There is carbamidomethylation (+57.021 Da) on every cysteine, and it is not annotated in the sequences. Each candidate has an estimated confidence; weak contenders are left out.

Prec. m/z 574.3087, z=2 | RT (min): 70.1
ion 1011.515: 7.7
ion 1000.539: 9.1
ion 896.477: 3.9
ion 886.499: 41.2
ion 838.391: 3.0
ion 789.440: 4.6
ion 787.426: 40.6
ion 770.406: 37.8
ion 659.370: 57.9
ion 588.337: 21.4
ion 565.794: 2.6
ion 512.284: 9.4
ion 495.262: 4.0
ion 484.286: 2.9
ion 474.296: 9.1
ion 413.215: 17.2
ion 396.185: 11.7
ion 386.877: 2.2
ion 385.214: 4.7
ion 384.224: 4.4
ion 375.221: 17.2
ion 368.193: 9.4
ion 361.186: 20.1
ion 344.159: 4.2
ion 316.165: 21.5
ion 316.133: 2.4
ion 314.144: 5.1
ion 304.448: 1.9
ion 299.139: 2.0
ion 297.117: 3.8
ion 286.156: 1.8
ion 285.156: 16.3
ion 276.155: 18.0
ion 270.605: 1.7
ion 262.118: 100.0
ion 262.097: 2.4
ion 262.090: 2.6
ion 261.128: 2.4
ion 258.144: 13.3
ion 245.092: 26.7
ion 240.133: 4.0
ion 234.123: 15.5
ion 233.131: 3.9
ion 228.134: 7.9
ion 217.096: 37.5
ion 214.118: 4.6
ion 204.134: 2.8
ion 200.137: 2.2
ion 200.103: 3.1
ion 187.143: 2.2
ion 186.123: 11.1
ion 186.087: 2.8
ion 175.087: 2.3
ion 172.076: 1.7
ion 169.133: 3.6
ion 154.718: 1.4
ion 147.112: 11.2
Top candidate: FNVQANVVEK, near certain, 99%
Modifications: none; Formula: C51H82N14O16; Intensity explained: 76%; Backbone bonds with an ion: 8 of 9; Observed mass: 1146.603 Da; Residues the ladder does not order: N6-V7
Ion assignments: y1 at 147.112, y2 at 276.155, y3 at 375.221, y5 at 588.337, y6 at 659.370, y7 at 787.426, y8 at 886.499, y9 at 1000.539, b2 at 262.118, b3 at 361.186, y2-H2O at 258.144, y5-NH3²⁺ at 286.156, y7-NH3 at 770.406, y7-H2O²⁺ at 385.214, b2-NH3 at 245.092, b3-NH3 at 344.159, a2 at 234.123, p-NH3²⁺ at 565.794, internal-AN at 186.087, internal-NV-CO at 186.123, internal-QA at 200.103, internal-VQ-CO at 200.137, internal-NV at 214.118, internal-VQ at 228.134, internal-ANV at 285.156, internal-QAN at 314.144, internal-ANVV at 384.224, internal-NVQA at 413.215

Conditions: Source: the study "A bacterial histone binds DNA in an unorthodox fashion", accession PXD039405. Sample details: organism: Bdellovibrio bacteriovorus; material: cells; extract: whole cell extract; method: Q Exactive, HCD, 120 min gradient. The proteins underwent trypsin digestion. Fragmented using HCD.